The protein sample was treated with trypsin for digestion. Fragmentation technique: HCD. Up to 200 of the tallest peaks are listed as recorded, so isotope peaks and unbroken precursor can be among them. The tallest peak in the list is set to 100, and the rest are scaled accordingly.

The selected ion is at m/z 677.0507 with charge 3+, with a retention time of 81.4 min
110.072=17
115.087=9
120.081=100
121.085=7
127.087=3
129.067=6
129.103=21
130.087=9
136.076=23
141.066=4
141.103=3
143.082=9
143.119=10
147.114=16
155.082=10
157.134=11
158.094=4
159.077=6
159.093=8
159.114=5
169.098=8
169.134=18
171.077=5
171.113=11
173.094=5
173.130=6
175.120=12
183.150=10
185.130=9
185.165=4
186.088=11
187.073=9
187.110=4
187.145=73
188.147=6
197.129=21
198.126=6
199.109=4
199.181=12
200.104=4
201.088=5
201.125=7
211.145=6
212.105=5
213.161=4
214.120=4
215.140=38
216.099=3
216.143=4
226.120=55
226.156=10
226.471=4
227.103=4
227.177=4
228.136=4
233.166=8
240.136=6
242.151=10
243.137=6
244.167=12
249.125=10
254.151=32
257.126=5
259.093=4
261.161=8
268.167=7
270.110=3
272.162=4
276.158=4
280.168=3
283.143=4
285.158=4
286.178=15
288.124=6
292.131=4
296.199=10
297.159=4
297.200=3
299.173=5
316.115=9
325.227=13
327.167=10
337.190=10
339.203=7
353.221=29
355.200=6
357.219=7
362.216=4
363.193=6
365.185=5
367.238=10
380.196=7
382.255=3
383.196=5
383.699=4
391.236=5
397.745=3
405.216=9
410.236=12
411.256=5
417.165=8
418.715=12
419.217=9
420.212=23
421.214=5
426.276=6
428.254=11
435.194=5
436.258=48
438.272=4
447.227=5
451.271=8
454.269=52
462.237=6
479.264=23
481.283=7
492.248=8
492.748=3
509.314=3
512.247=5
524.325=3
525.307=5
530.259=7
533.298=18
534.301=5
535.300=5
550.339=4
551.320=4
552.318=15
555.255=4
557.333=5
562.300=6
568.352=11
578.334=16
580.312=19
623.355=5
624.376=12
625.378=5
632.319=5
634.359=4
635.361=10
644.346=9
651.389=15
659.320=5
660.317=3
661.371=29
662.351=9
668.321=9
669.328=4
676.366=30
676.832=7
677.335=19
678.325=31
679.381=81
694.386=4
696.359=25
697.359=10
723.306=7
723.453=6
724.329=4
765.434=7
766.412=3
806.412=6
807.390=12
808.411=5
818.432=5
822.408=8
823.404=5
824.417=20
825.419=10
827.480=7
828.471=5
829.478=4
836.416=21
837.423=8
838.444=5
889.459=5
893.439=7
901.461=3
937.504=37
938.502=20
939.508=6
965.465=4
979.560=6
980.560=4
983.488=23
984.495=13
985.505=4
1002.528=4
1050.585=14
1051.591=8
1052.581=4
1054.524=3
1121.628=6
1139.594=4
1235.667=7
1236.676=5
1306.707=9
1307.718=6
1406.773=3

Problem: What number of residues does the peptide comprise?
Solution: 20 residues long.

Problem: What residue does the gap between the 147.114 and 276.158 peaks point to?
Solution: Gap of 129.044 observed, consistent with residue mass 129.043 for glutamate (E).

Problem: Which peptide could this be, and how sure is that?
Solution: TLAAAPVVANAIIQYLGSEK
Match probability: 99%

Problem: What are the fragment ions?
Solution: a2 at 187.145, b2 at 215.140, y8 at 937.504, y6 at 696.359, immonium Y at 136.076, y4 at 420.212, b2-H2O at 197.129, y1-H2O at 129.103, y8 iso1 at 938.502, y7 at 824.417, y5 at 533.298, y1 at 147.114, b3 at 286.178, y10-H2O^2 at 552.318, y9 at 1050.585, b7 at 624.376, y7-NH3 at 807.390, b5 at 428.254, y6 iso1 at 697.359, y7 iso1 at 825.419, internal-PVV at 296.199, internal-APVV at 367.238, y12 at 1306.707, internal-IQY at 405.216, y1-NH3 at 130.087, y9 iso1 at 1051.591, b3-H2O at 268.167, b4 at 357.219, b4-H2O at 339.203, internal-PVVAN at 481.283, y11 at 1235.667, y7-H2O at 806.412, y12 iso1 at 1307.718, internal-AIIQ at 426.276, y10 at 1121.628, internal-QYLG at 462.237, b11 at 979.560, a2 iso1 at 188.147, y3 at 363.193, y8 iso2 at 939.508, internal-AAP at 240.136, b8 at 723.453, y3-H2O^2 at 173.094, internal-NAI at 299.173, y5 iso1 at 534.301, internal-ANA at 257.126, b7 iso1 at 625.378, b6 at 525.307, y11 iso1 at 1236.676, y4 iso1 at 421.214, internal-VAN at 285.158, b11 iso1 at 980.560, b2 iso1 at 216.143, internal-AAA at 214.120, y2 at 276.158, y13-H2O^2 at 694.386, internal-PVV iso1 at 297.200

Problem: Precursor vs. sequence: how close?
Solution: A theoretical m/z of 677.0491 puts the error at +2.3 ppm.

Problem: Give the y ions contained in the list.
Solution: y1, y2, y3, y4, y5, y6, y7, y8, y9, y10, y11 and y12.